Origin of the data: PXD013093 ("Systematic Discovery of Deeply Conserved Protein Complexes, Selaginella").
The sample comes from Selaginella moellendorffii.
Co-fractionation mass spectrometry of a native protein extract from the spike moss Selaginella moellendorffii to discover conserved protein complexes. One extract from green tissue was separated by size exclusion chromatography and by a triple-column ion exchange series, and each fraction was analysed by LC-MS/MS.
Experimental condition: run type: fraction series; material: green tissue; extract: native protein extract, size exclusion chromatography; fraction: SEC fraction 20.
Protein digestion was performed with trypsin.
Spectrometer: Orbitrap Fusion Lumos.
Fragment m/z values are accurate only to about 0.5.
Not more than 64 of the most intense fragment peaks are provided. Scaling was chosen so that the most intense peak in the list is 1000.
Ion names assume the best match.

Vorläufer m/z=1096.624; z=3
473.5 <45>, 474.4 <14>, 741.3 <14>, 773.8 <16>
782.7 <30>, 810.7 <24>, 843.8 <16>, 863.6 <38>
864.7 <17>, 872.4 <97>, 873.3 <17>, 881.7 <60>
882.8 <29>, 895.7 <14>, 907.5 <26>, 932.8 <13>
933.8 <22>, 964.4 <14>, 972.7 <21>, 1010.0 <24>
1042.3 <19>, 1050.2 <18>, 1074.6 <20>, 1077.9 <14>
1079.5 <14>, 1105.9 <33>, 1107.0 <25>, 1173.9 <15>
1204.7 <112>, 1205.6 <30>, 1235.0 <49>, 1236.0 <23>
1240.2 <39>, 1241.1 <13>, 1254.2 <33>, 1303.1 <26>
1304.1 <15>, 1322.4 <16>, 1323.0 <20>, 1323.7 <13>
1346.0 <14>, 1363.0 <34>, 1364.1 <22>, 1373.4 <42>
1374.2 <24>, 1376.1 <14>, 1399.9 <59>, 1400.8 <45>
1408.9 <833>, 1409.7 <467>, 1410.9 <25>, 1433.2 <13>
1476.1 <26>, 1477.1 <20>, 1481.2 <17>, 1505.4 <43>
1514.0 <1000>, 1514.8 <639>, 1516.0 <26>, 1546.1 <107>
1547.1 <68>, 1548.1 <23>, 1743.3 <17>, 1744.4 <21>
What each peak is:
- 473.5: y4
- 782.7: y7 +HTA
- 1105.9: y10 +PLL
- 1235.0: y11 +E
- 1363.0: y12 +Q
- 1476.1: y13 +I
- 872.4: y16(2+) +PAV
- 810.7: b7
- 881.7: b8 +A
- 1546.1: b15
- 474.4: y4+i
- 882.8: b8+i
- 1107.0: y10+i
- 1236.0: y11+i
- 1477.1: y13+i
- 1547.1: b15+i
Ranked matches:
1. LWTAPQIAPVLNAGLPAVIQEPLLHTAPIPF: very strong, 99%
Theoretical neutral mass: 3286.8482 Da; Matched intensity: 15%; Bond coverage: 9 of 30; Precursor neutral mass: 3286.850 Da